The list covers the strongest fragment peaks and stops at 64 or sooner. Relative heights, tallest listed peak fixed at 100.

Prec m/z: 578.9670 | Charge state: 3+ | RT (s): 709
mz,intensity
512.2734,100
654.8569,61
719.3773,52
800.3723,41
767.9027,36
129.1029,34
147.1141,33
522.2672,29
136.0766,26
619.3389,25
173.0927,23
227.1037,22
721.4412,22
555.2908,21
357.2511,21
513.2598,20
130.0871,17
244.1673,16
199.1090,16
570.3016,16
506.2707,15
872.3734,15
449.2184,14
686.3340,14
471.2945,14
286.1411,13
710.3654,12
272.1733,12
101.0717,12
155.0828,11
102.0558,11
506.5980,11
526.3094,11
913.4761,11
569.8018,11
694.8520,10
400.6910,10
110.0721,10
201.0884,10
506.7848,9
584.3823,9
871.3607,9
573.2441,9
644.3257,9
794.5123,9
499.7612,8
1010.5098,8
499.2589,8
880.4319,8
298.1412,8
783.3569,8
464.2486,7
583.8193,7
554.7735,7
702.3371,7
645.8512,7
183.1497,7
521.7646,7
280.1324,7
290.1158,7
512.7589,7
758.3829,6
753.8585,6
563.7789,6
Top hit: EAPEAADQEHLRGLAK (prob. 99%)
Elemental formula: C73H119N23O26
Calculated monoisotopic mass: 1733.8697 Da
Mass error: +5.5 ppm
Intensity explained: 46%
Cleavages seen: 8 of 15
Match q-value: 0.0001
Measured neutral mass: 1733.879 Da
Residues the ladder does not order: E1-A2, Q8-E9, H10-A15
Peak annotations:
Q immonium: 101.0717
a(1): 102.0558
H immonium: 110.0721
y(1)-H2O: 129.1029
y(1)-NH3: 130.0871
y(1): 147.1141
a(2): 173.0927
b(2): 201.0884
b(3)-H2O: 280.1324
b(3): 298.1412
y(14)^3+: 512.2734
y(9)^2+: 526.3094
y(10)^2+: 583.8193
y(11)^2+: 619.3389
y(12)-H2O^2+: 645.8512
y(12)^2+: 654.8569
y(13)-H2O^2+: 710.3654
y(13)^2+: 719.3773
y(14)^2+: 767.9027
y(7): 794.5123

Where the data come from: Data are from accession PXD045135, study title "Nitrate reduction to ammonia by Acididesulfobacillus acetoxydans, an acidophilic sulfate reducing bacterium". Origin (species): Acididesulfobacillus acetoxydans. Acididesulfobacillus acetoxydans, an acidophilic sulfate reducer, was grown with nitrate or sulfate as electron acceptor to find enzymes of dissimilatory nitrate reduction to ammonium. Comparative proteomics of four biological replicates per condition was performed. Protein digestion was performed with trypsin. Fragment spectra were generated by HCD and measured on Orbitrap Exploris 480.